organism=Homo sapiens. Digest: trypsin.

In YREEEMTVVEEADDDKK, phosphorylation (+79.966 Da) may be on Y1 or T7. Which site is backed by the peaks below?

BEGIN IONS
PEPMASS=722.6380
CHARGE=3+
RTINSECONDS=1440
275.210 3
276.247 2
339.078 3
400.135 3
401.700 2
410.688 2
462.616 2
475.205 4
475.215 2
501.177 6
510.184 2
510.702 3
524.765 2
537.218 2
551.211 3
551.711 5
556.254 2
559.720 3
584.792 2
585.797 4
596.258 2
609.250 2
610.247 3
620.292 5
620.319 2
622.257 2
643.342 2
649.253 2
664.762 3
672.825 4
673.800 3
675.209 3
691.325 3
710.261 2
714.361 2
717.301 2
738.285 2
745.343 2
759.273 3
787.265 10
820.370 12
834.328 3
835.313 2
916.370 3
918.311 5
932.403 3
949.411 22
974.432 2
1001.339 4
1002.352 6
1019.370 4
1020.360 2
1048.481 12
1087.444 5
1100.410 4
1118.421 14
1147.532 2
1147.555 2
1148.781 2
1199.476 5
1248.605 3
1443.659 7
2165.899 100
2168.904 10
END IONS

It is on Y1, making the peptide Y[Phospho]REEEMTVVEEADDDKK. Supporting ion data: b5+ at 787.265, b6+ at 918.311 and y11+ at 1248.605. Fit: Y1, not T7.

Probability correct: 99%
Peaks accounted for: 275.210 y2+, 400.135 b2+, 410.688 y7++, 475.205 y8++, 501.177 a3+, 510.184 b7++, 551.211 b8-NH3++, 559.720 b8++, 609.250 b9++, 620.292 y5+, 664.762 b10-H2O++, 691.325 y6+, 738.285 b11++, 759.273 a5+, 787.265 b5+, 820.370 y7+, 918.311 b6+, 932.403 y8-NH3+, 949.411 y8+, 1001.339 b7-H2O+, 1019.370 b7+, 1048.481 y9+, 1100.410 b8-H2O+, 1118.421 b8+, 1147.555 y10+, 1199.476 b9-H2O+, 1248.605 y11+, 2165.899 p+